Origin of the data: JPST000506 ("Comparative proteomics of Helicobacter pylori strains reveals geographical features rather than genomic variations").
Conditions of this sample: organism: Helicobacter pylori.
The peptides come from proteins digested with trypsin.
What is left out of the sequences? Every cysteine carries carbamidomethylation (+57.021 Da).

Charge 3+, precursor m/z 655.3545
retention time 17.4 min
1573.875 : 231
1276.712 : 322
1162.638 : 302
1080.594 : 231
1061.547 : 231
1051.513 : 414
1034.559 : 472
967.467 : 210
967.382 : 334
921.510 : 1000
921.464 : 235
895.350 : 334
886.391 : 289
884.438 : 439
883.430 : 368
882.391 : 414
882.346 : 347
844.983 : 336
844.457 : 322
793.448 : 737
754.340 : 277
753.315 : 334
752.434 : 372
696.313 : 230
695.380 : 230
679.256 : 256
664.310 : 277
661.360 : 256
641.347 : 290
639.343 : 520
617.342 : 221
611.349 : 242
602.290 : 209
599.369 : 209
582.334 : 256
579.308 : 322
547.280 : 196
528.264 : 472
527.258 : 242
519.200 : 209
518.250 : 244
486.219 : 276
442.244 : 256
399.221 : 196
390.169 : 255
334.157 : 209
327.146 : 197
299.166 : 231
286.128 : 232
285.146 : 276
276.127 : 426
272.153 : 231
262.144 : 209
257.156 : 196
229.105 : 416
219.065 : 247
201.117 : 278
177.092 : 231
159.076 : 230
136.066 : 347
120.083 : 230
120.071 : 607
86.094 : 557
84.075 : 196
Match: FQDALINQIQTIFEKR (secure, 99%)
Molecular formula: C89H142N24O26
Calculated mass: 1963.0527 Da
Explained intensity: 26%
Backbone bonds with an ion: 9 of 15
Measured neutral mass: 1963.042 Da
Matched peaks: {"86.094": "imm(L/I)", "120.083": "imm(F)", "276.127": "b2", "579.308": "y4", "695.380": "y11²⁺", "793.448": "y6", "844.983": "y14²⁺", "921.510": "y7", "1034.559": "y8", "1162.638": "y9", "1276.712": "y10", "1573.875": "y13"}